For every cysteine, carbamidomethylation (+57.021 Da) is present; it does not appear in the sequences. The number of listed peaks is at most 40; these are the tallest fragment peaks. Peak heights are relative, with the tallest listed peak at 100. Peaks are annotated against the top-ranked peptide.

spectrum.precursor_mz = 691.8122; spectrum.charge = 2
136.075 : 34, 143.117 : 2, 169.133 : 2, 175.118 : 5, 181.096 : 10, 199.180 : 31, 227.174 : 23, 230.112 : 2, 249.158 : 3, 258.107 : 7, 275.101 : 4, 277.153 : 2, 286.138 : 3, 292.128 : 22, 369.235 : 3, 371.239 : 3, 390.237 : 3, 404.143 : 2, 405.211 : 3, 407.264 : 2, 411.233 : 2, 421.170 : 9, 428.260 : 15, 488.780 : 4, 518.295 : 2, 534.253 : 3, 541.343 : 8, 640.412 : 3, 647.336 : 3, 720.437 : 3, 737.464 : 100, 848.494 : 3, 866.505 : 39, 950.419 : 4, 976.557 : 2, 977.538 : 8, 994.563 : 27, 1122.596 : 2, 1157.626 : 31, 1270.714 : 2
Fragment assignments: y(1)+ 175.12 | y(8)+ 950.42 | b(3)+ 286.14 | a(2)+ 143.12 | imm Y 136.08
Possible sequences:
- GLDFPEYDGVDR, 30%
Measured neutral mass: 1381.610 Da

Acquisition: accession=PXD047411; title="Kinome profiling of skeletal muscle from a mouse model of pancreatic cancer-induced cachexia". Sample from Mus musculus. Sample details: strain: C57BL/6J; material: quadriceps muscle; extract: multiplexed kinase inhibitor bead enrichment. The protease here was trypsin. The peptide ions were fragmented by HCD; the mass spectrometer was Q Exactive HF.